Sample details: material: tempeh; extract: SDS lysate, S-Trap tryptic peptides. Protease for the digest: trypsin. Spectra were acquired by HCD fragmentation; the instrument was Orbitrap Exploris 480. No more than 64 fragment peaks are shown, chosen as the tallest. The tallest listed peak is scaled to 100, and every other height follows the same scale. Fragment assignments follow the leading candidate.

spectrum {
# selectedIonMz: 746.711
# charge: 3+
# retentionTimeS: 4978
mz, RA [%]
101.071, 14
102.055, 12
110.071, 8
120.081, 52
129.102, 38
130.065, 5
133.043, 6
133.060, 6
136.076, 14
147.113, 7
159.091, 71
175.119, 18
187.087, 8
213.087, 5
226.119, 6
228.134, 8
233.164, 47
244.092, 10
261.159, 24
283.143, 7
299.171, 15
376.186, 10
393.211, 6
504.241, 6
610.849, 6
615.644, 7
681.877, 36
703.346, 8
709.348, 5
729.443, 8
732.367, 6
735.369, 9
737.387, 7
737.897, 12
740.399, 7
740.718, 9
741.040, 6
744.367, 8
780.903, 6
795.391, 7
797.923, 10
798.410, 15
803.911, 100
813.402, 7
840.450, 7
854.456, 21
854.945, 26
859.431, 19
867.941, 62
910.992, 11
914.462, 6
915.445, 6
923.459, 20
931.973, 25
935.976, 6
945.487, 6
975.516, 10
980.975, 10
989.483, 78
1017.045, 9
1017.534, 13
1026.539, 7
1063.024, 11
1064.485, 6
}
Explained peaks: y1 = 175.119 | y12^2 = 681.877 | y14^2 = 803.911 | y15^2 = 867.941 | y16^2 = 931.973 | y17^2 = 989.483 | y18^2 = 1063.024 | b2 = 261.159 | b3 = 376.186 | b4 = 504.241 | y13-H2O^2 = 737.387 | y14-NH3^2 = 795.391 | y15-NH3^2 = 859.431 | y16-NH3^2 = 923.459 | y17-NH3^2 = 980.975 | a2 = 233.164 | precursor-NH3^3 = 741.040 | QV internal = 228.134 | DQ internal = 244.092 | Q immonium = 101.071 | E immonium = 102.055 | F immonium = 120.081
Ranking:
- LFDQQN[+0.9840]EGSIFAISREQVR, probability 0.85
- another sequence or form, probability 0.15
Elemental formula: C97H152N28O33; Monoisotopic mass: 2237.1077 Da; Intensity explained: 56%; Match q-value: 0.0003; Observed mass: 2237.111 Da